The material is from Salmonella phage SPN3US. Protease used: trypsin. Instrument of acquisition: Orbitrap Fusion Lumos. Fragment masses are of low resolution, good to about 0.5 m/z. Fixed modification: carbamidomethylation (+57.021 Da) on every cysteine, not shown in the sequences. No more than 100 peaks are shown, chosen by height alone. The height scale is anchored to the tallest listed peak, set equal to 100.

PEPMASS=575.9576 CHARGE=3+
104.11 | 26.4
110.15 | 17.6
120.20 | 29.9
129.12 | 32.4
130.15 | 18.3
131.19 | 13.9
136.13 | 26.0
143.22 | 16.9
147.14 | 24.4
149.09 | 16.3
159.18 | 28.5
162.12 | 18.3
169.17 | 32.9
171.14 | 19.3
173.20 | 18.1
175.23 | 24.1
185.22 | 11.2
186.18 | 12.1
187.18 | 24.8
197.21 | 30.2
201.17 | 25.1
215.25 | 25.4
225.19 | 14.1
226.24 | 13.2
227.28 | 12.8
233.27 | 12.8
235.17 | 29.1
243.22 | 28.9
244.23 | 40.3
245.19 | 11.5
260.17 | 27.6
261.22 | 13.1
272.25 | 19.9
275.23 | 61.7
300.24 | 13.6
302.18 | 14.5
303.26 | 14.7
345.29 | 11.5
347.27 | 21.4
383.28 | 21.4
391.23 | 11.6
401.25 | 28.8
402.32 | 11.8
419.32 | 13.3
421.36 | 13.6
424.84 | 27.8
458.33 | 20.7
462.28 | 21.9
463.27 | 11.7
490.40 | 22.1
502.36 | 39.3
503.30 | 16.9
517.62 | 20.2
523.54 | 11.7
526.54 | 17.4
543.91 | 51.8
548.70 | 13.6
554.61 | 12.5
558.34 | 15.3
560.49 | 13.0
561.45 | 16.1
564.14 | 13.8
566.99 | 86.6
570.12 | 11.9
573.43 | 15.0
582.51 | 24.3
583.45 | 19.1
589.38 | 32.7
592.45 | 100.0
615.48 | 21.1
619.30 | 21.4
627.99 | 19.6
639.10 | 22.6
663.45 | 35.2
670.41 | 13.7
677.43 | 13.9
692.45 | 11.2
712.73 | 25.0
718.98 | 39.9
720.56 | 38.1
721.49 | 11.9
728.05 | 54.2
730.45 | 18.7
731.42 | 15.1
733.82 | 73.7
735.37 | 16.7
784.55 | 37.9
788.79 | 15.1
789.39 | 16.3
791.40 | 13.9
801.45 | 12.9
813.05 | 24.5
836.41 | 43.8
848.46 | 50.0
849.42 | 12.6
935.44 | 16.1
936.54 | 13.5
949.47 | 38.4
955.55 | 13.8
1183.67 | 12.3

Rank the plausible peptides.
TGLEAAPHLTCIDATR
Conf.: confident, 99%
Other contenders: none in contention

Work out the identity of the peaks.
592.45 [y10++], 728.05 [y13++], 543.91 [y9++], 836.41 [y7], 244.23 [a3], 949.47 [y8], 784.55 [y14++], 663.45 [y12++], 401.25 [b4], 159.18 [b2], 813.05 [y15++], 175.23 [y1], 462.28 [y4], 383.28 [b4-H2O], 347.27 [y3], 272.25 [b3], 627.99 [y11++], 110.15 [imm. H], 735.37 [y6], 558.34 [y5-NH3], 1183.67 [y10], 570.12 [precursor-H2O+++]

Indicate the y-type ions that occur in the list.
y1, y3, y4, y6, y7, y8, y9, y10, y11, y12, y13, y14 and y15.

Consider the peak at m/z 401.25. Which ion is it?
Ion: b4. m/z: 401.25. Corresponds to the first 4 residues (TGLE), charge 1+.

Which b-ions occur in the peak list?
b2, b3 and b4.

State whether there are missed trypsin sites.
There are none.